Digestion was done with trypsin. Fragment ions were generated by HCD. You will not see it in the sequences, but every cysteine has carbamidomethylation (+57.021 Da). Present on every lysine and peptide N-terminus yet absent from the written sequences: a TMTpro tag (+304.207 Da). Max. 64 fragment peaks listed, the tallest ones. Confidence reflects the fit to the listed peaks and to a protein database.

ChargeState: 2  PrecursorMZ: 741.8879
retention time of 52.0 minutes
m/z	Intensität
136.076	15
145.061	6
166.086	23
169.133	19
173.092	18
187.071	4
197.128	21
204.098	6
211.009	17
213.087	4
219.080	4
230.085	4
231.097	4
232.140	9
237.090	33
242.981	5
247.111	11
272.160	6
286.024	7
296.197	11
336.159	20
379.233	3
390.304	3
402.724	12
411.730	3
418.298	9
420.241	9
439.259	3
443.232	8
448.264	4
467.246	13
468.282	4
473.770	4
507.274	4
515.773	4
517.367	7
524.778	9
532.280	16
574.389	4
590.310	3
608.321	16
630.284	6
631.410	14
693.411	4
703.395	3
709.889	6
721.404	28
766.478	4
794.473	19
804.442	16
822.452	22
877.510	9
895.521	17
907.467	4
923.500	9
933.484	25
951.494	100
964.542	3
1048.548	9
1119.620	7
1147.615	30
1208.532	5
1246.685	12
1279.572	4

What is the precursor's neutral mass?
Result 1481.761 Da; calc: (m/z − 1.00728) × 2.

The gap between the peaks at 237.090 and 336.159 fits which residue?
Observed 99.069, residue mass 99.068, matched to valine (V).

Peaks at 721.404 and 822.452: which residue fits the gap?
Difference 101.048, in line with threonine (T) (residue mass 101.048).

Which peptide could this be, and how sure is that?
  DSTLTEPVVM[Oxidation]A | confident

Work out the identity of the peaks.
169.133 (int. PV-CO); 173.092 (y2-CH4SO); 197.128 (int. PV); 213.087 (int. TE-H2O); 219.080 (y2-H2O); 231.097 (int. TE); 237.090 (y2); 247.111 (int. VM[Oxidation]); 272.160 (y3-CH4SO); 296.197 (int. PVV); 336.159 (y3); 420.241 (b1); 443.232 (int. PVVM[Oxidation]); 468.282 (y5-CH4SO); 507.274 (b2); 532.280 (y5); 590.310 (b3-H2O); 608.321 (b3); 693.411 (a4); 703.395 (b4-H2O); 709.889 (precursor-CH4SO++); 721.404 (b4); 804.442 (b5-H2O); 822.452 (b5); 923.500 (a6); 933.484 (b6-H2O); 951.494 (b6); 1048.548 (b7); 1119.620 (a8); 1147.615 (b8); 1246.685 (b9)

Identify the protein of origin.
Serine/threonine-protein phosphatase 2A 56 kDa regulatory subunit gamma isoform (Ppp2r5c, Q60996), residues 278 to 288.

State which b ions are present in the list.
b1, b2, b3, b4, b5, b6, b7, b8 and b9.